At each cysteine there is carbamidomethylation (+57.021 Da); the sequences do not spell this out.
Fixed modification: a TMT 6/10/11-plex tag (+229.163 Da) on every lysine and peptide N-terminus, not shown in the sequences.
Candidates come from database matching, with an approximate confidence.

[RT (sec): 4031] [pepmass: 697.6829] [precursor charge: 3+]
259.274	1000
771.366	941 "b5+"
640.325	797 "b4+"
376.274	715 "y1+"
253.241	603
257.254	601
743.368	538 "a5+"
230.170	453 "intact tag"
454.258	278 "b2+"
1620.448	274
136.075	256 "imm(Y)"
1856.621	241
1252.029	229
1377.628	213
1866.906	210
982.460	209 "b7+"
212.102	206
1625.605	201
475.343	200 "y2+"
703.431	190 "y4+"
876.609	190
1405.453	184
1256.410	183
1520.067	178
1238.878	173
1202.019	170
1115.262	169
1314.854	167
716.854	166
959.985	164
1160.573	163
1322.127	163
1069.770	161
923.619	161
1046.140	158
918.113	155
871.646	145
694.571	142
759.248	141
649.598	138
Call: SHEGMPNYENNNVK 99%
Modified residues: only the fixed ones | Chemical formula: C83[13C]8H141N23[15N]2O29S | Calculated monoisotopic mass: 2090.0257 Da | Explained intensity: 39% | From protein: DnaJ homolog subfamily B member 11 (MGAL_10B002755, A0A8B6DP55) | Protein positions: 303-316 | Taxon: Mytilus galloprovincialis | Residues whose order the peaks leave open: S1-H2, E3-G4, P6-N7, Y8-N10

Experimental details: Sample species: Mytilus galloprovincialis. Experimental condition: run type: fraction series; material: gills; mixed conditions: control, solvent control (acetone) and TDCPP 10 µg/L at 7 and 28 days; extract: high pH reversed-phase peptide fraction; fraction: fraction 3. The peptides result from digestion with trypsin. Measured on LTQ Orbitrap Elite.